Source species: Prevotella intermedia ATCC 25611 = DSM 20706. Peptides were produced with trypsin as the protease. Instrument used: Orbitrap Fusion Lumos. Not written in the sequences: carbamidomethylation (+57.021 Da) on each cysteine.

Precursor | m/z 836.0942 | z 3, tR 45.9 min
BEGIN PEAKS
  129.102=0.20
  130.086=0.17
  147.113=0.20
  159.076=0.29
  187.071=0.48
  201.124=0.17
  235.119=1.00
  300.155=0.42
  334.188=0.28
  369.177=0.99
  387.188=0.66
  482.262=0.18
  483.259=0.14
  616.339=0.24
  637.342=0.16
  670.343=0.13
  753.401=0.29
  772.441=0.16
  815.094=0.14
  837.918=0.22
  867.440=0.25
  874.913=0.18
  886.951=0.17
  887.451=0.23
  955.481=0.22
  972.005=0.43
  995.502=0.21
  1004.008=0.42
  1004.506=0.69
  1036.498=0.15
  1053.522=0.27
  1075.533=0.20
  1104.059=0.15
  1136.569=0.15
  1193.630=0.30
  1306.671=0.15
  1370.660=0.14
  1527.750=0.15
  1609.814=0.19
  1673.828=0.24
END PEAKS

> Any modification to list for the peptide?
Yes, the peptide carries oxidation on M14.

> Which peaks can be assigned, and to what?
129.10 y1-H2O
130.09 y1-NH3
147.11 y1
159.08 a2
187.07 b2
201.12 int LS
235.12 int PH
300.16 b3
334.19 int PHV
369.18 b4-H2O
387.19 b4
482.26 b5-H2O
616.34 y5
637.34 int PHVFGV
753.40 y6
867.44 y7
886.95 y15 2+
887.45 y15 2+ M+1
955.48 y16 2+
972.01 y17-CH4SO 2+
995.50 y17-NH3 2+
1004.01 y17 2+
1004.51 y17 2+ M+1
1036.50 y8-NH3
1053.52 y8
1104.06 y19 2+
1193.63 b12
1306.67 y11-CH4SO
1370.66 y11
1609.81 y14-CH4SO
1673.83 y14

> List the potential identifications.
#1 DALSLPHVFGVGLM[Oxidation]WNHNNQLK (very strong, 99%)

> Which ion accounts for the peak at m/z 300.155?
The ion at m/z 300.155 is b3, corresponding to the first 3 residues (DAL), charge 1+.

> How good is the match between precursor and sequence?
Calculation gives m/z 836.0935, hence an error of +0.8 ppm.